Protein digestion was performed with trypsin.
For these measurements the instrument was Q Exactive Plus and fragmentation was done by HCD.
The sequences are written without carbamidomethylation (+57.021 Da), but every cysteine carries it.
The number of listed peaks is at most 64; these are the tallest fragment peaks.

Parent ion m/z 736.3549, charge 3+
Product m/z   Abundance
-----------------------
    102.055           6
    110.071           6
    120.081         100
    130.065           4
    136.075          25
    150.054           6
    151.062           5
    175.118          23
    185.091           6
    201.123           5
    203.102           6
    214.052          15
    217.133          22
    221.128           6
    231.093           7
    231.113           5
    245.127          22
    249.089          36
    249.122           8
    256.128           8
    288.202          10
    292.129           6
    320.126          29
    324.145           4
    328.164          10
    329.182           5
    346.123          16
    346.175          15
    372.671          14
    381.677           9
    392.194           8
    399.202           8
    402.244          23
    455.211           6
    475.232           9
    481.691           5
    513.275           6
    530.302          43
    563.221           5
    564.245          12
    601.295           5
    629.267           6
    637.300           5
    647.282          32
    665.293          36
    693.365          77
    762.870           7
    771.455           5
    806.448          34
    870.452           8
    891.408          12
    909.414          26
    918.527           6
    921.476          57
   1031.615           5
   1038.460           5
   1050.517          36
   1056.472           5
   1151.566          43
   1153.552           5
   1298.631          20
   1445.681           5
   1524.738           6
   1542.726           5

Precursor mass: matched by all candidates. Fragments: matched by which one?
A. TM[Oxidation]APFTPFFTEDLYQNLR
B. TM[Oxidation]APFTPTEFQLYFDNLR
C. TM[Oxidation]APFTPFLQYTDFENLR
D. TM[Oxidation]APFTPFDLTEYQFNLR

The answer is TM[Oxidation]APFTPFFTEDLYQNLR, option A.

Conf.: 0.99
Labelled peaks:
immonium E: 102.055
immonium F: 120.081
immonium Y: 136.075
y1: 175.118
b2-CH4SO: 185.091
PF-CO internal: 217.133
FT-CO internal: 221.128
FT-H2O internal: 231.113
PF internal: 245.127
b2: 249.089
FT internal: 249.122
b3-CH4SO: 256.128
y2: 288.202
a3: 292.129
b3: 320.126
PFT-H2O internal: 328.164
TED internal: 346.123
PFT internal: 346.175
PFF internal: 392.194
y3: 402.244
y4-NH3: 513.275
y4: 530.302
b5: 564.245
b6-CH4SO: 601.295
a6: 637.300
b6-H2O: 647.282
b6: 665.293
y5: 693.365
y12-H2O^2+: 762.870
y6: 806.448
b8-H2O: 891.408
b8: 909.414
y7: 921.476
y8: 1050.517
b9: 1056.472
y9: 1151.566
y10: 1298.631
y12-H2O: 1524.738